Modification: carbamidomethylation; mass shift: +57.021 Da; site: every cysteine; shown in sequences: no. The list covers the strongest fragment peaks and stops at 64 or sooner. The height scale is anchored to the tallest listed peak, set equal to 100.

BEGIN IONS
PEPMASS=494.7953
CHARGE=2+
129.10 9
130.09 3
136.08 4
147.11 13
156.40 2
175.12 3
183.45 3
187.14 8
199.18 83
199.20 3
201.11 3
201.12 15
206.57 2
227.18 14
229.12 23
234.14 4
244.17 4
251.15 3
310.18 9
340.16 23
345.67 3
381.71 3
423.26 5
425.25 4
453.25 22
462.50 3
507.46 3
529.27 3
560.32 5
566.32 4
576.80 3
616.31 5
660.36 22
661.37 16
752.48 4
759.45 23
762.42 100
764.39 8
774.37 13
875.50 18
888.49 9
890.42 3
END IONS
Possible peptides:
1. LITTHIYK | about even, 60%
2. LLTTHIYK | less likely, 35%
I/L variants: identical fragment masses.
Observed mass: 987.576 Da
Peak identities (best match): 129.10 -> y1-H2O | 130.09 -> y1-NH3 | 136.08 -> Imm-Y | 147.11 -> y1 | 199.18 -> a2 | 227.18 -> b2 | 310.18 -> y2 | 340.16 -> int(TTH) | 381.71 -> y6^2 | 423.26 -> y3 | 453.25 -> int(ITTH) | 560.32 -> y4 | 566.32 -> b5 | 661.37 -> y5 | 762.42 -> y6 | 875.50 -> y7

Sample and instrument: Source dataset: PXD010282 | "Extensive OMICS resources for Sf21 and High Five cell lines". The study's record names Spodoptera frugiperda and Trichoplusia ni. Conditions of this sample: strain: High Five; material: cells; extract: tryptic peptides, high pH reversed-phase prefractionated; method: MaxQuant Andromeda peak list, HCD FTMS. The digest was prepared with trypsin. Note that fragments of known charge are reported as if singly charged.